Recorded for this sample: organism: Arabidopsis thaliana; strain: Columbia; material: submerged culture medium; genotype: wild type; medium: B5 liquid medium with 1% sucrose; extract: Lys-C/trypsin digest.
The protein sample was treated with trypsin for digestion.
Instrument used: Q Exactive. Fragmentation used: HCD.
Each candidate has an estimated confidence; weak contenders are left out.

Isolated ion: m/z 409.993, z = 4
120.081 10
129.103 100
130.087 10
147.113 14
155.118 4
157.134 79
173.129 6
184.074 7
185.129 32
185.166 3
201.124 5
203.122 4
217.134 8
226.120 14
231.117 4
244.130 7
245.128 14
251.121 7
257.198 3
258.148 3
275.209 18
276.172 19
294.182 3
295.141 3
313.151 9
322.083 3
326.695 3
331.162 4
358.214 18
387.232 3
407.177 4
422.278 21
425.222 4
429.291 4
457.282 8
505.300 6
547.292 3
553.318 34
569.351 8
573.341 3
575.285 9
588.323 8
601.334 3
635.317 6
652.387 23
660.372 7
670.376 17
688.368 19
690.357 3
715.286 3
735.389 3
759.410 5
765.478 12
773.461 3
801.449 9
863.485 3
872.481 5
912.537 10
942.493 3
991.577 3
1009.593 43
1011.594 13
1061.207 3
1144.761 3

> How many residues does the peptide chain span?
14 amino acid residues.

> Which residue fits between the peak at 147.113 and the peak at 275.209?
Observed 128.096, residue mass 128.095, matched to lysine (K).

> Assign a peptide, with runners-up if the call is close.
LALSDKPFLVMFKK
How sure: almost certain, 99%

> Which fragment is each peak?
120.081 → Imm-F
129.103 → y1-18
130.087 → y1-17
147.113 → y1
157.134 → a2
173.129 → internal LS-28
185.129 → b2
201.124 → internal LS
203.122 → internal VM-28
217.134 → internal PF-28
231.117 → internal VM
244.130 → internal DK
245.128 → internal PF
257.198 → y2-18
275.209 → y2
276.172 → internal FK
313.151 → internal SDK-18
326.695 → y5(2+)
331.162 → internal SDK
358.214 → internal PFL
422.278 → y3
457.282 → internal PFLV
505.300 → y8(2+)
553.318 → y4
569.351 → y9(2+)
588.323 → internal PFLVM
652.387 → y5
670.376 → y11(2+)
735.389 → internal PFLVMF
765.478 → y6
872.481 → b8
912.537 → y7
1009.593 → y8

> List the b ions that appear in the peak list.
b2 and b8.

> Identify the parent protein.
Kunitz trypsin inhibitor 4 (KTI4, Q8RXD5, Arabidopsis thaliana), residues 191 to 204 (other genes whose proteins hold it: 3).

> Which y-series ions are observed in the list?
y1, y2, y3, y4, y5, y6, y7, y8, y9 and y11.